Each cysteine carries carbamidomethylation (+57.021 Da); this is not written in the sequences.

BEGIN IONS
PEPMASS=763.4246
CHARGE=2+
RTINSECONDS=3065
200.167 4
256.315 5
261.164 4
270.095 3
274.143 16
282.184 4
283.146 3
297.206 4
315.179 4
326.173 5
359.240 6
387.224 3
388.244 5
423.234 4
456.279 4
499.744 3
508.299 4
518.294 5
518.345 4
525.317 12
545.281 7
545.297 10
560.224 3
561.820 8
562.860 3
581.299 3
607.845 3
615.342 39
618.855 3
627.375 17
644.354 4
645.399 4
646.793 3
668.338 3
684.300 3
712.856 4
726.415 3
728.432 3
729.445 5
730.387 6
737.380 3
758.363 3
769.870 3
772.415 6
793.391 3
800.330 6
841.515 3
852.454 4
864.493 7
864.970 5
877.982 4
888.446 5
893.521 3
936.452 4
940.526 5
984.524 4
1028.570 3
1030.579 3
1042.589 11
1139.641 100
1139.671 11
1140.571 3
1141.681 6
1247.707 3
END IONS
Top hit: SSVLPNSIIPELEK (0.90)
Calculated mass: 1524.8399 Da
Share of listed intensity explained: 43%
Backbone bonds with an ion: 7 of 13
Measured neutral mass: 1524.835 Da
Residues whose order the peaks leave open: S1-V3, N6-S7, E11-K14
Ion assignments: 274.143 (b3), 387.224 (b4), 518.294 (y4), 581.299 (b6-NH3), 615.342 (y5), 668.338 (b7-NH3), 728.432 (y6), 841.515 (y7), 893.521 (b9-H2O), 1042.589 (y9), 1139.641 (y10)

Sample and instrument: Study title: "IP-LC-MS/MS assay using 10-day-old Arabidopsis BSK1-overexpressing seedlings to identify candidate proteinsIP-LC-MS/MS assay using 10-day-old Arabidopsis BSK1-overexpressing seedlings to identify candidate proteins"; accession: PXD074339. Sample organism: Arabidopsis thaliana. Sample details: material: seedlings; time: 10 days; extract: anti-GFP immunoprecipitation. The protease here was trypsin. Fragmentation was carried out by CID, with timsTOF Pro as the instrument.